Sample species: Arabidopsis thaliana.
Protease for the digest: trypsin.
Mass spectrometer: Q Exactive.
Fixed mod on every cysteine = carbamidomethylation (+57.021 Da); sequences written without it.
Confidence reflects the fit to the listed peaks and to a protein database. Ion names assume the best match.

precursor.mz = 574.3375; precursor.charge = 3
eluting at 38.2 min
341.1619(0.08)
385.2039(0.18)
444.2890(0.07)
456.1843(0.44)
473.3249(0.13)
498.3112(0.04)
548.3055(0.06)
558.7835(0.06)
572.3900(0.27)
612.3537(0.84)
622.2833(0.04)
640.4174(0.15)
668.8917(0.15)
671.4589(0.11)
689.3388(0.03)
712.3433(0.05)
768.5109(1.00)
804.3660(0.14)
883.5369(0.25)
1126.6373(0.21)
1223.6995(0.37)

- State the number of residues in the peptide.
  It has 15 residues.

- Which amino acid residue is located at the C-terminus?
  That is lysine (K).

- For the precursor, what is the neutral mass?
  1719.991 Da, calculated as (m/z − 1.00728) × 3.

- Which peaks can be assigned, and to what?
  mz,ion
473.3249,y4
572.3900,y5
671.4589,y6
768.5109,y7
883.5369,y8
1126.6373,y10
1223.6995,y11
612.3537,y11++
668.8917,y12++
498.3112,b4
341.1619,internal-PGW

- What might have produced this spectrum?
  1. WVVLPGWDPVVAVRK (prob. 99%)

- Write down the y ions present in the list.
  y4, y5, y6, y7, y8, y10, y11 and y12.

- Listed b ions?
  b4.